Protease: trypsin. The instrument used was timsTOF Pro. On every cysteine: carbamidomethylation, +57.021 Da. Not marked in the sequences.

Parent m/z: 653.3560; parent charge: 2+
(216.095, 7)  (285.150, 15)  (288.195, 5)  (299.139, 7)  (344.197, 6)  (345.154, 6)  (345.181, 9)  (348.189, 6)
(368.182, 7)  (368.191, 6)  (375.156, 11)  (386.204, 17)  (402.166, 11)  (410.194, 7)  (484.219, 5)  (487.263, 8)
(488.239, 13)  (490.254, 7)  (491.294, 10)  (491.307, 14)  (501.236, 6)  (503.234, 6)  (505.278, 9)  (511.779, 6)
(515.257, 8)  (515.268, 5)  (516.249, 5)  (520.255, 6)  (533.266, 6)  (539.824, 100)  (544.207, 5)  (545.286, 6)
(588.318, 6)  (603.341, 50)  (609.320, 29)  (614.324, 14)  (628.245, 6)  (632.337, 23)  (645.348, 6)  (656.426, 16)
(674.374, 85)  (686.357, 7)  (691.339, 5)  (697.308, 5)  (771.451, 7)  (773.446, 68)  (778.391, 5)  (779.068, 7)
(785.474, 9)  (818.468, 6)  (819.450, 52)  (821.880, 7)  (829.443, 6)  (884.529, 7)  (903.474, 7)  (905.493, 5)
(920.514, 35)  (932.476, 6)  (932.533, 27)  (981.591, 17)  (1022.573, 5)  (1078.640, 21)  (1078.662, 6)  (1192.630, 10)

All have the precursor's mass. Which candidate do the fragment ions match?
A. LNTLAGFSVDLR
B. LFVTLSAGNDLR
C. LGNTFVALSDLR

Best fit: C
b and y ions matched: 1 for A, 1 for B and 9 for C.

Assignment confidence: secure, 99%
Peak identities: 285.150 = b3, 348.189 = TFV internal, 368.191 = b4-H2O, 386.204 = b4, 490.254 = y4, 515.257 = b5-H2O, 516.249 = b5-NH3, 533.266 = b5, 603.341 = y5, 614.324 = b6-H2O, 632.337 = b6, 674.374 = y6, 686.357 = b7-NH3, 773.446 = y7, 903.474 = b9, 920.514 = y8, 1192.630 = y11